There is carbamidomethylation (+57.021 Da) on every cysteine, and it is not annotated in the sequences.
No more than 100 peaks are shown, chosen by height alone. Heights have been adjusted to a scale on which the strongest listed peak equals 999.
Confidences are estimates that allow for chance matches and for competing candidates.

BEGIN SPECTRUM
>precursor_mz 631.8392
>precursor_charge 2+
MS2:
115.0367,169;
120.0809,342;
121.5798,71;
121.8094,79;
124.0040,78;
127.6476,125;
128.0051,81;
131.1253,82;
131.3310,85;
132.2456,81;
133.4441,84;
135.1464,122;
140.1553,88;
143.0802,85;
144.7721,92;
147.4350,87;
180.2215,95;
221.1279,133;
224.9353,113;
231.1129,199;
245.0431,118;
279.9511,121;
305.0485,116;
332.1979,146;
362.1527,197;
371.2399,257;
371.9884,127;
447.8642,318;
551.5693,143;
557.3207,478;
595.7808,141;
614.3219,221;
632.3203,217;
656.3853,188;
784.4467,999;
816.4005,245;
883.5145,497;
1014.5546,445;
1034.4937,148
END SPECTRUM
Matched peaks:
371.2399	y3
557.3207	y4
656.3853	y5
784.4467	y6
883.5145	y7
1014.5546	y8
231.1129	b2-H2O
362.1527	b3-H2O
221.1279	a2
120.0809	imm. F
Sequence: FTMVQVWPVR, probability 99%
Elemental formula: C60H91N15O13S; Explained intensity: 50%; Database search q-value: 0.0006; Protein: V-type proton ATPase catalytic subunit A (ATP6V1A, P38606); Residues: 203-212; Organism: Homo sapiens; Measured neutral mass: 1261.664 Da

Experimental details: This one is from Homo sapiens. Recorded for this sample: strain: Jurkat T cells with heavy-labelled Raji B cells; material: PD-1-OST affinity-purified complexes from cell lysate; extract: Strep-Tactin affinity purification. The proteins were cleaved with trypsin. These spectra were measured on Orbitrap Fusion Lumos. Fragment m/z values are singly charged equivalents where a charge could be assigned, and as recorded otherwise.